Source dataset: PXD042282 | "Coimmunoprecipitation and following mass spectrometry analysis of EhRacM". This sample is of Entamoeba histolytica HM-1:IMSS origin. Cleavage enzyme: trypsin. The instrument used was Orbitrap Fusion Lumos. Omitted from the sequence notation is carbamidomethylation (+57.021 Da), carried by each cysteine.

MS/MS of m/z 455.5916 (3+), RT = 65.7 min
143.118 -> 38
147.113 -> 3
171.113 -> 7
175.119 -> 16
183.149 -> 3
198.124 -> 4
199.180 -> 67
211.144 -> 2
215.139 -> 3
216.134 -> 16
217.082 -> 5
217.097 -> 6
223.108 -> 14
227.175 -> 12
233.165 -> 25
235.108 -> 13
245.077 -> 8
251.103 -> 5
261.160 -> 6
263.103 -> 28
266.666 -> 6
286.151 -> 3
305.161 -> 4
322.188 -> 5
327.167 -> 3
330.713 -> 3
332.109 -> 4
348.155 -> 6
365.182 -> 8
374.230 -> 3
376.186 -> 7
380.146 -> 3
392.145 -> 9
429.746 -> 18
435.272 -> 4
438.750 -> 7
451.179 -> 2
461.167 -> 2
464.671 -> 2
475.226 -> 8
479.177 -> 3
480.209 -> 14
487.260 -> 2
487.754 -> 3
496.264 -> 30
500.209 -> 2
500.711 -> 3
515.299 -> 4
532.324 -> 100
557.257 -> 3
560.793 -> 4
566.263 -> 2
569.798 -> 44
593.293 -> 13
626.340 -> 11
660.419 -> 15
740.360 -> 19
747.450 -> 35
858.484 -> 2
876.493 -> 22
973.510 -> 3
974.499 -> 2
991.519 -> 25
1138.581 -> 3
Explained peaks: 175.119 y1, 183.149 int. PI-CO, 198.124 int. SK-H2O, 199.180 a2, 211.144 int. PI, 216.134 int. SK, 217.082 int. ES, 227.175 b2, 233.165 int. LF-CO, 235.108 int. FD-CO, 245.077 int. DE, 261.160 int. LF, 263.103 int. FD, 266.666 y4++, 305.161 y2-NH3, 322.188 y2, 330.713 y5++, 332.109 int. DES, 374.230 y6++, 376.186 int. LFD, 392.145 int. FDE, 429.746 y7-H2O++, 435.272 y3, 438.750 y7++, 479.177 int. FDES, 487.260 y8-H2O++, 487.754 y8-NH3++, 496.264 y8++, 515.299 y4-NH3, 532.324 y4, 560.793 y9-H2O++, 569.798 y9++, 626.340 y10++, 660.419 y5, 747.450 y6, 858.484 y7-H2O, 876.493 y7, 973.510 y8-H2O, 974.499 y8-NH3, 991.519 y8, 1138.581 y9
Peptide call: LLFDESKPIFR (secure)
PTMs: none | Formula: C65H101N15O17 | Error: +2.2 ppm | Matched intensity: 77% | Protein match: Purine nucleoside phosphorylase, putative (EHI_048740, C4M2Y7) | Location: 45-55 | Protein's organism: Entamoeba histolytica | Neutral mass: 1363.753 Da